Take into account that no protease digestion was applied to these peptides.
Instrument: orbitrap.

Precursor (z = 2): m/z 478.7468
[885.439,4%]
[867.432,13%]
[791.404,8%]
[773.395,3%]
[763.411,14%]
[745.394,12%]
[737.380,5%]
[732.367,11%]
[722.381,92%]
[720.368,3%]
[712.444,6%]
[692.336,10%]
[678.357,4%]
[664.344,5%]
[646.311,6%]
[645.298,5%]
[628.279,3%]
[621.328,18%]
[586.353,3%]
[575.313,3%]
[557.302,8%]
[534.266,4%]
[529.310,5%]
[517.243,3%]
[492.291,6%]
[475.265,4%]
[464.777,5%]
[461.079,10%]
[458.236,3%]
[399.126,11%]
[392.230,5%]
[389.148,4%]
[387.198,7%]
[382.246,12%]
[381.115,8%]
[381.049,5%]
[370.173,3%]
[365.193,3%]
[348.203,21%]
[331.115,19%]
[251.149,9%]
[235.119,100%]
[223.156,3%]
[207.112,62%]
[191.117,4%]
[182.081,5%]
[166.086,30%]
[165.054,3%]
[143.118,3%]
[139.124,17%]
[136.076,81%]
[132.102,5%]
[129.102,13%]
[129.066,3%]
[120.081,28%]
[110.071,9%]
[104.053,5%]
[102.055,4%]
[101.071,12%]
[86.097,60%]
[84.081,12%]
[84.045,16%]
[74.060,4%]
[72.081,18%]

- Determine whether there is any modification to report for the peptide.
  No modification to report.

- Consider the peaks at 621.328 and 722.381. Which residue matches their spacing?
  The match is threonine (T): gap 101.053, residue mass 101.048.

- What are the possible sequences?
  AYTERAVF [99%]

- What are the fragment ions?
  immonium V = 72.081 | immonium T = 74.060 | immonium E-H2O = 84.045 | immonium E = 102.055 | immonium F = 120.081 | immonium Y = 136.076 | y1 = 166.086 | a2 = 207.112 | b7-H2O++ = 387.198 | internal TERA = 458.236 | y4-NH3 = 475.265 | y4 = 492.291 | y5 = 621.328 | a6 = 664.344 | b6 = 692.336 | y6 = 722.381 | a7 = 763.411 | b7-H2O = 773.395 | b7 = 791.404 | y7-H2O = 867.432 | y7 = 885.439

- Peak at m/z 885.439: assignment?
  The peak at m/z 885.439 is assigned to y7, which represents the last 7 residues (YTERAVF), charge 1+.

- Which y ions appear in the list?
  y1, y4, y5, y6 and y7.

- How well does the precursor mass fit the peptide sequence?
  Referenced to the computed m/z of 478.7454, the error is +2.8 ppm.

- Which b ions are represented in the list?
  b6 and b7.